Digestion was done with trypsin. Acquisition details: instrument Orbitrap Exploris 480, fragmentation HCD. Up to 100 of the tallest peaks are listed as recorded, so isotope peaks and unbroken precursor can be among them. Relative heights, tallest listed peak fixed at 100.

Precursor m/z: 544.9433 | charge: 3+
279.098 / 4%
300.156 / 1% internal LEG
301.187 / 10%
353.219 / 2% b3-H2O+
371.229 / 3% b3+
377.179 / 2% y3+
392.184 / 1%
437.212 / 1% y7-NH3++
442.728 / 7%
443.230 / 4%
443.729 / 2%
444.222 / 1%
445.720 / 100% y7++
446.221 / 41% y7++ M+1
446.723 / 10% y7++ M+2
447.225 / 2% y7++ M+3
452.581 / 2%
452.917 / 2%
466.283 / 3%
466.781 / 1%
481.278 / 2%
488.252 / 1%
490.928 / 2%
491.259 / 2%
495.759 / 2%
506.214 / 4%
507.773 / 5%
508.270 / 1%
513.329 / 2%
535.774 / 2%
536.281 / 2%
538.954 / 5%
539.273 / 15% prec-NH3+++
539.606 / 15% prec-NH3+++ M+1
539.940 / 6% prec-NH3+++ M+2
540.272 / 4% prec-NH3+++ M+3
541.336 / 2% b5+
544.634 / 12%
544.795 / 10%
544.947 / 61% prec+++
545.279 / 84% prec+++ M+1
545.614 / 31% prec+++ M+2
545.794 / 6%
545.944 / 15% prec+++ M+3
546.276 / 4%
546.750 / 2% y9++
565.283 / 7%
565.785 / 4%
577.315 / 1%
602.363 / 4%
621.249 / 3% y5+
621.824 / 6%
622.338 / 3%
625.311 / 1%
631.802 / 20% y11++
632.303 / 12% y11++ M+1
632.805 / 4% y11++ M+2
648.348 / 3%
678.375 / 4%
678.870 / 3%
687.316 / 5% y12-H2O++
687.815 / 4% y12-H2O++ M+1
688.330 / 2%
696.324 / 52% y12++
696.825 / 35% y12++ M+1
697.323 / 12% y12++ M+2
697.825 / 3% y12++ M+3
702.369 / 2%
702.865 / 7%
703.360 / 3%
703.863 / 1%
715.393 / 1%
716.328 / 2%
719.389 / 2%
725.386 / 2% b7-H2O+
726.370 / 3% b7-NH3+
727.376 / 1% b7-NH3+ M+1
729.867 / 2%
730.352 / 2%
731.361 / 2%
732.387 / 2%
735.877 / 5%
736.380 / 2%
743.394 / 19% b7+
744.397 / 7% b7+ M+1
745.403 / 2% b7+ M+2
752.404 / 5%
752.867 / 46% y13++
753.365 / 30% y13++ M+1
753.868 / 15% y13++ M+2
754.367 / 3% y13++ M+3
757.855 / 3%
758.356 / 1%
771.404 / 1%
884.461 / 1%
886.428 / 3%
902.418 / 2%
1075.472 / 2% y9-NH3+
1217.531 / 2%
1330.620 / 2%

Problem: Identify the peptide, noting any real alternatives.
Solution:
1. KLEGISDIRDESDR (confidence 0.99)

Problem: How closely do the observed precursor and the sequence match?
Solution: Computed m/z 544.9444, giving -2.1 ppm error.

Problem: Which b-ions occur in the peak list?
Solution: b3, b5 and b7.

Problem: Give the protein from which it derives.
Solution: DNA gyrase subunit A (gyrA, Q1DE91), residues 301 to 314.